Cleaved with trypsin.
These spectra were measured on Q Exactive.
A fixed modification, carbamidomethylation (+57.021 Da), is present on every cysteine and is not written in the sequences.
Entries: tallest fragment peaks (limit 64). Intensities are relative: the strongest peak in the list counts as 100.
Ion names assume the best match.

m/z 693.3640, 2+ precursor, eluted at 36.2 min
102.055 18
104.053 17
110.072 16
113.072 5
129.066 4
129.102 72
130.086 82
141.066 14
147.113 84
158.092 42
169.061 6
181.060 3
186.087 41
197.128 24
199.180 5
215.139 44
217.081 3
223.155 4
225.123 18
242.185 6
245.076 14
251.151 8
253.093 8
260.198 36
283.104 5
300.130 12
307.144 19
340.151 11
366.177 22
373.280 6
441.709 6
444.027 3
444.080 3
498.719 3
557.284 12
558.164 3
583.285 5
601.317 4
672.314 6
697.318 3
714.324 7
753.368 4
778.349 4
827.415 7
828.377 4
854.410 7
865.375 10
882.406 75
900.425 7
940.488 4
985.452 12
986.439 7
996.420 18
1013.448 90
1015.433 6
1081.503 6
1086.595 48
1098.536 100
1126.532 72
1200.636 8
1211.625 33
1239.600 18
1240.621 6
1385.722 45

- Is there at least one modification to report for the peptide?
  None.

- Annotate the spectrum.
  1098.536 is a10+, 1013.448 is b9+, 147.113 is y1+, 130.086 is y1-NH3+, 882.406 is b8+, 129.102 is y1-H2O+, 1126.532 is b10+, 1086.595 is y9+, 1385.722 is prec+, 158.092 is a2+, 186.087 is b2+, 260.198 is y2+, 1211.625 is a11+, 1239.600 is b11+, 102.055 is imm. E, 996.420 is b9-NH3+, 104.053 is imm. M, 300.130 is b3+, 985.452 is a9+, 865.375 is b8-NH3+, 1200.636 is y10+, 714.324 is internal PERAEM, 854.410 is a8+, 441.709 is b8++, 242.185 is y2-H2O+, 169.061 is b2-NH3+, 373.280 is y3+, 583.285 is internal PERAE, 283.104 is b3-NH3+, 753.368 is b7+, 498.719 is b9-NH3++

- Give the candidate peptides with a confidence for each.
  NANPERAEMLLK [confident]

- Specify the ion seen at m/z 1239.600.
  For m/z 1239.600, the assignment is b11+: the first 11 residues (NANPERAEMLL), charge 1+.